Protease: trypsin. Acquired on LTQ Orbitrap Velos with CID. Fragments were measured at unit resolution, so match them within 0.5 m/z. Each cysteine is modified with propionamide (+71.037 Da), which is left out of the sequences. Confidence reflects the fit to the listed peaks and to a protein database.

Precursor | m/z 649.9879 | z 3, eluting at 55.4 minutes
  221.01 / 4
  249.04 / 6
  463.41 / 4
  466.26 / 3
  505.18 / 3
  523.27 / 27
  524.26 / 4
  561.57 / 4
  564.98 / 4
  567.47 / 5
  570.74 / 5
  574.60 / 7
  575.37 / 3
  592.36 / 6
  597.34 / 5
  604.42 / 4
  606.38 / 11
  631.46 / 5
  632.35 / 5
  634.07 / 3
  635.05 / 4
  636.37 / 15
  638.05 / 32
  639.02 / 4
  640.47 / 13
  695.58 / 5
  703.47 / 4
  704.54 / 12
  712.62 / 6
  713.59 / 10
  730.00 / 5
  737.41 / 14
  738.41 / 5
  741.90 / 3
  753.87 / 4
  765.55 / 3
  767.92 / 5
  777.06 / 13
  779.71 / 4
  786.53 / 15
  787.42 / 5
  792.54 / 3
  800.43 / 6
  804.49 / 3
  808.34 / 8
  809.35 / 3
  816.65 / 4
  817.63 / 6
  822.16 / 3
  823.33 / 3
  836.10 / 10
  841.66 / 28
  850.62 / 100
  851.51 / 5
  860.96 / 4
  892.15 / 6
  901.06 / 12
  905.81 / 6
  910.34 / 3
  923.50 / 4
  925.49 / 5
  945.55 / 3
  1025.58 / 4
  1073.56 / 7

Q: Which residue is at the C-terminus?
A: That is lysine (K).

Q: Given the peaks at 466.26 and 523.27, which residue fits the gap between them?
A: A difference of 57.01 is observed; it matches glycine (G), residue mass 57.02.

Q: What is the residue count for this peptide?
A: 18 residues long.

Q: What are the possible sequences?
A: FTFEKFPGADATLGTSMK
Confidence: 99%

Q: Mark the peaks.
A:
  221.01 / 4 [unassigned]
  249.04 / 6 [unassigned]
  463.41 / 4 [unassigned]
  466.26 / 3 [y4]
  505.18 / 3 [unassigned]
  523.27 / 27 [y5]
  524.26 / 4 [y5 isotope]
  561.57 / 4 [unassigned]
  564.98 / 4 [unassigned]
  567.47 / 5 [unassigned]
  570.74 / 5 [unassigned]
  574.60 / 7 [unassigned]
  575.37 / 3 [unassigned]
  592.36 / 6 [unassigned]
  597.34 / 5 [unassigned]
  604.42 / 4 [unassigned]
  606.38 / 11 [b11^2+]
  631.46 / 5 [unassigned]
  632.35 / 5 [unassigned]
  634.07 / 3 [unassigned]
  635.05 / 4 [unassigned]
  636.37 / 15 [y6]
  638.05 / 32 [unassigned]
  639.02 / 4 [unassigned]
  640.47 / 13 [unassigned]
  695.58 / 5 [unassigned]
  703.47 / 4 [unassigned]
  704.54 / 12 [b13-H2O^2+]
  712.62 / 6 [unassigned]
  713.59 / 10 [b13^2+]
  730.00 / 5 [unassigned]
  737.41 / 14 [y7]
  738.41 / 5 [y7 isotope]
  741.90 / 3 [b14^2+]
  753.87 / 4 [unassigned]
  765.55 / 3 [unassigned]
  767.92 / 5 [unassigned]
  777.06 / 13 [y15^2+]
  779.71 / 4 [unassigned]
  786.53 / 15 [unassigned]
  787.42 / 5 [unassigned]
  792.54 / 3 [b15^2+]
  800.43 / 6 [b6]
  804.49 / 3 [unassigned]
  808.34 / 8 [unassigned]
  809.35 / 3 [unassigned]
  816.65 / 4 [unassigned]
  817.63 / 6 [unassigned]
  822.16 / 3 [unassigned]
  823.33 / 3 [unassigned]
  836.10 / 10 [b16^2+]
  841.66 / 28 [y16-H2O^2+]
  850.62 / 100 [y16^2+]
  851.51 / 5 [unassigned]
  860.96 / 4 [unassigned]
  892.15 / 6 [unassigned]
  901.06 / 12 [y17^2+]
  905.81 / 6 [unassigned]
  910.34 / 3 [unassigned]
  923.50 / 4 [y9]
  925.49 / 5 [unassigned]
  945.55 / 3 [unassigned]
  1025.58 / 4 [b9]
  1073.56 / 7 [unassigned]